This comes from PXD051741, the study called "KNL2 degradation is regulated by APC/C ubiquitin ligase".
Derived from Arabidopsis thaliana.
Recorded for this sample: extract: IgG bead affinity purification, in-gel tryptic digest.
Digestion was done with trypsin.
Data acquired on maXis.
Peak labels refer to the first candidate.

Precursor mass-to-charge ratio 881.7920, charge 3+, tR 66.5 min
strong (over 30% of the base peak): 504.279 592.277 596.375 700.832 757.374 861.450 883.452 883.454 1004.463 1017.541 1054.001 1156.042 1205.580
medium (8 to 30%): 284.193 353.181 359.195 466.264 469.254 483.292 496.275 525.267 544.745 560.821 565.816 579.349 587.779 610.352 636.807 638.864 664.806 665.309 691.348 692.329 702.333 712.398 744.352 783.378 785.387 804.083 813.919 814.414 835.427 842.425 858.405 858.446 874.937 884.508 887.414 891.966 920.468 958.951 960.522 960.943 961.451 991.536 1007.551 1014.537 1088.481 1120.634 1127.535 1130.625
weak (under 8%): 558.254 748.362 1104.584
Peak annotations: {"592.277": "y5", "691.348": "y6", "861.450": "y8", "960.522": "y9", "1017.541": "y10", "1130.625": "y11", "565.816": "y11 2+", "1088.481": "b9", "544.745": "b9 2+", "636.807": "b11 2+", "665.309": "b12 2+", "700.832": "b13 2+", "757.374": "b14 2+", "813.919": "b15 2+", "842.425": "b16 2+", "891.966": "b17 2+", "920.468": "b18 2+", "692.329": "b13-NH3 2+", "748.362": "b14-H2O 2+", "883.452": "b17-NH3 2+", "814.414": "b15 2+ isotope"}
Ranked matches:
#1 YFHSNDNPIIAGALLGVGIVN(deam)C(cam)GIK (moderate, 70%)
Observed mass: 2642.354 Da